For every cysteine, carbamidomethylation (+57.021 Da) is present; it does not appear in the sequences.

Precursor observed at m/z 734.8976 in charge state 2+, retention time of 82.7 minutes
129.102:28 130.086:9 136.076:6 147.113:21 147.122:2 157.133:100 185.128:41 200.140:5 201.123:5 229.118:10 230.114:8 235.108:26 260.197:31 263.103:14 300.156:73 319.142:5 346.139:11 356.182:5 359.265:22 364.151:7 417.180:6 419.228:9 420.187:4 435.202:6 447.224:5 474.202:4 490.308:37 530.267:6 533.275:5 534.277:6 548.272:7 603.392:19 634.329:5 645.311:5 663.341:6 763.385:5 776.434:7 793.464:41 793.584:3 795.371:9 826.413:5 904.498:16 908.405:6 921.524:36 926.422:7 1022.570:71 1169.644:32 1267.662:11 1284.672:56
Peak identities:
y1-H2O	129.102
y1-NH3	130.086
y1	147.113
a2	157.133
b2	185.128
internal LD-CO	201.123
internal LD	229.118
internal TQ	230.114
internal DF-CO	235.108
y2	260.197
internal DF	263.103
b3	300.156
internal QW(kyn)	319.142
internal DFT-H2O	346.139
y3	359.265
internal DFT	364.151
a4	419.228
internal TQW(kyn)	420.187
b4	447.224
y4	490.308
b5-H2O	530.267
internal TQW(kyn)L	533.275
internal W(kyn)LMV	534.277
b5	548.272
y5	603.392
y10-NH3^2+	634.329
y6-NH3	776.434
y6	793.464
y7-NH3	904.498
y7	921.524
y8	1022.570
y9	1169.644
y10	1284.672
Candidate peptides:
1. ALDFTQW(kyn)LMVLK 0.90
Modifications: oxidation to kynurenine on W7 | Formula: C69H109N15O18S | Error: +0.7 ppm

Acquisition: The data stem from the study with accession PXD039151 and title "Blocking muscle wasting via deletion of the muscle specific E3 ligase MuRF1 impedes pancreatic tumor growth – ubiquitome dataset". The material is from Mus musculus. Experimental condition: material: tibialis anterior muscle (pooled); extract: diGly (K-ε-GG) ubiquitin remnant peptide enrichment. The proteins were cleaved with trypsin. How were the spectra acquired? On Orbitrap Fusion Lumos, using HCD.